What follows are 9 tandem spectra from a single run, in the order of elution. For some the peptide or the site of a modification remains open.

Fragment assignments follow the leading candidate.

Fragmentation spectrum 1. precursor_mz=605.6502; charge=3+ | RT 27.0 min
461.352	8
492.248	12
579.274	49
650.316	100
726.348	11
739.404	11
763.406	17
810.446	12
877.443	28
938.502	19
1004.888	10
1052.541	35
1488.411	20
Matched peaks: {"650.32": "y6", "579.27": "y5", "1052.54": "b10", "877.44": "y8", "938.50": "b9", "763.41": "y7", "810.45": "b8", "492.25": "y4", "739.40": "b7"}
Best hit: VIKPDADAQNIASSTER, 90%
Monoisotopic mass: 1813.9170 Da
Bond coverage: 7 of 16

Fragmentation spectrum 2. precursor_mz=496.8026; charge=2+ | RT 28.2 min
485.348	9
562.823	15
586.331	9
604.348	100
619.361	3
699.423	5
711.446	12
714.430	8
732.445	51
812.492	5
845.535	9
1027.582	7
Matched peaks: {"604.35": "y5", "732.45": "y6", "845.54": "y7", "699.42": "b6"}
Best hit: FLKPVNFK, 90%
Monoisotopic mass: 991.5855 Da
Bond coverage: 4 of 7

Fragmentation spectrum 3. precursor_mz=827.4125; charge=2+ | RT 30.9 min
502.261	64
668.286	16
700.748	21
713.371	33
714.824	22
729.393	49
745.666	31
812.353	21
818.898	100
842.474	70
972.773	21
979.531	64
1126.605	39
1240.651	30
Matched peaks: {"818.90": "parent-NH3^2", "842.47": "y7", "502.26": "y4", "979.53": "y8", "729.39": "y6", "1126.61": "y9", "713.37": "y12^2", "1240.65": "y10", "812.35": "b7"}
Best hit: NNGQNFHINLPTER, 99%
Monoisotopic mass: 1652.8019 Da
Bond coverage: 7 of 13

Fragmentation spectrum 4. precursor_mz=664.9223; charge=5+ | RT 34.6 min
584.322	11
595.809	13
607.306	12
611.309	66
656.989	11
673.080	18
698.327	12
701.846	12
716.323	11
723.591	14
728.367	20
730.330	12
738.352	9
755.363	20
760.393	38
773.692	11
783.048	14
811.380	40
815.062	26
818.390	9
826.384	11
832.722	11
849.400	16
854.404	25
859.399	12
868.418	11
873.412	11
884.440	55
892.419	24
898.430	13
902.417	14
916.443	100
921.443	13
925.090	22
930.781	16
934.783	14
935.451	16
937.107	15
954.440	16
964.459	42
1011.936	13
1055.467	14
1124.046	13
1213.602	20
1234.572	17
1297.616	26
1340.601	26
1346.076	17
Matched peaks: none
Best hit: unidentified

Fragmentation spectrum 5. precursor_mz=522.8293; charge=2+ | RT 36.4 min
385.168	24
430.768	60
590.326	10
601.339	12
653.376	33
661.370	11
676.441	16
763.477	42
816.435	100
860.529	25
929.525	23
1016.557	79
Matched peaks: {"430.77": "y8^2", "763.48": "y7", "860.53": "y8", "676.44": "y6"}
Best hit: LAPSGFVLLK, 90%
Monoisotopic mass: 1043.6379 Da
Bond coverage: 3 of 9
Probably co-isolated: SFSDISIYELHVR, charge 3, m/z 522.61; its peaks: y5 653.38, y6 816.44, y7 929.53, y8 1016.56

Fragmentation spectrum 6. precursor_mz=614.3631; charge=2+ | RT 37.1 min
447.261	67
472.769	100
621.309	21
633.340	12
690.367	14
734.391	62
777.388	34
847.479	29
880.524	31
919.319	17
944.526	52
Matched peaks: {"472.77": "y8^2", "734.39": "y6", "944.53": "y8", "847.48": "y7", "621.31": "y5"}
Best hit: LGLPILNVM[+15.9949]NK, 90%
Monoisotopic mass: 1226.7057 Da
Bond coverage: 4 of 10

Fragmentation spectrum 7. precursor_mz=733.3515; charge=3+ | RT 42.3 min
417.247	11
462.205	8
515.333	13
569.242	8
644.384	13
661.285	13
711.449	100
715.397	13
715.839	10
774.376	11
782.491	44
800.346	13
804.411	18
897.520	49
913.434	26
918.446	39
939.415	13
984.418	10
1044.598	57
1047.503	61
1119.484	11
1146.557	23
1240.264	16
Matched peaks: {"1047.50": "y8", "918.45": "y7", "1146.56": "y9", "804.41": "y6", "661.29": "internal PEAYAE", "939.42": "b8", "644.38": "y5", "417.25": "y3"}
Best hit: FMPEAYAELVENC[+57.0215]NILER, 90%
Monoisotopic mass: 2197.0184 Da
Bond coverage: 7 of 17
Probably co-isolated: ALGEAQDDILQFDAPVLINR, charge 3, m/z 733.39; its peaks: y4 515.33, y7 782.49, b8 800.35, y8 897.52, b9 913.43

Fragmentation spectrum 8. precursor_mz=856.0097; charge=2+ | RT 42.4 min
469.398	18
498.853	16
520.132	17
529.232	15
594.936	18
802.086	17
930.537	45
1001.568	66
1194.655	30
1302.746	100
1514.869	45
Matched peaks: {"1302.75": "y14", "1001.57": "y11", "1514.87": "y16", "930.54": "y10"}
Best hit: VPVITTVAGALATAEGIK, 60%

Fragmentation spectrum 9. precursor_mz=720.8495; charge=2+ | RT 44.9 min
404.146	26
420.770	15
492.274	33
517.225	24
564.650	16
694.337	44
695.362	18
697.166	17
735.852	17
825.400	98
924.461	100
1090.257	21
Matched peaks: {"924.46": "y8", "825.40": "y7", "404.15": "b3", "517.23": "b4"}
Best hit: [-17.0265]-QEYIVMSDGLFR, 90%
Monoisotopic mass: 1439.6755 Da
Bond coverage: 3 of 11

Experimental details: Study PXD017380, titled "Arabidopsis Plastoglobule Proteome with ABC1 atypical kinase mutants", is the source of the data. The sample originates from Arabidopsis thaliana. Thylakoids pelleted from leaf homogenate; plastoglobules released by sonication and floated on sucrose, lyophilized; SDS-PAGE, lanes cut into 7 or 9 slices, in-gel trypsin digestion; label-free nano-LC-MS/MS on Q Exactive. Proteins were subjected to digestion with trypsin. Analysis was carried out on Q Exactive.